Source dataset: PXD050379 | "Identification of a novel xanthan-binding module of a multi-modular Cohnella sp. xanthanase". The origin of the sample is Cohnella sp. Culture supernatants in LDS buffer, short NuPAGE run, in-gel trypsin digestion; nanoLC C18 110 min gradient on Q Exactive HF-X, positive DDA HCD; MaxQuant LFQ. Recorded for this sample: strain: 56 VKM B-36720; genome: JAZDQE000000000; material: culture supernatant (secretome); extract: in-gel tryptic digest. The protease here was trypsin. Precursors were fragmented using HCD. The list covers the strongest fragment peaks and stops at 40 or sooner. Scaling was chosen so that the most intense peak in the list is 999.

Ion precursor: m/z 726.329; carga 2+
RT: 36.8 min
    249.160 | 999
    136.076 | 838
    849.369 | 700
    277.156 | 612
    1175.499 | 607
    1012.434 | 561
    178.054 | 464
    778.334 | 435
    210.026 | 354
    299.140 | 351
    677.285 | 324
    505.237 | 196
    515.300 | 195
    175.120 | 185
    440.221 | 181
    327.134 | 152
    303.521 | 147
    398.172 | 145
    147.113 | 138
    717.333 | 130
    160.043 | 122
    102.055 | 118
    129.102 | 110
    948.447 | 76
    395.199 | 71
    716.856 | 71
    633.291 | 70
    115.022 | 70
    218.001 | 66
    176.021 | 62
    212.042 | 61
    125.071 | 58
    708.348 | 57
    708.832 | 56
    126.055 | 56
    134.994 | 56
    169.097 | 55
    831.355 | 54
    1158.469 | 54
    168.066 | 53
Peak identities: 102.06 imm E, 136.08 imm Y, 175.12 y1+, 249.16 a2+, 277.16 b2+, 299.14 YY-CO internal, 327.13 YY internal, 398.17 YYA internal, 440.22 b3+, 505.24 y4+, 677.29 y6+, 717.33 precursor-H2O++, 778.33 y7+, 831.36 y8-H2O+, 849.37 y8+, 1012.43 y9+, 1158.47 y10-NH3+, 1175.50 y10+
Best hit: YIYYATGDSNER [99%]
PTMs: none; Chemical formula: C64H90N16O23; Monoisotopic mass: 1450.6365 Da; Share of listed intensity explained: 73%; Backbone bonds with an ion: 7 of 11; Measured neutral mass: 1450.643 Da; Stretches of unproven order: Y1-I2, G7-D8, S9-E11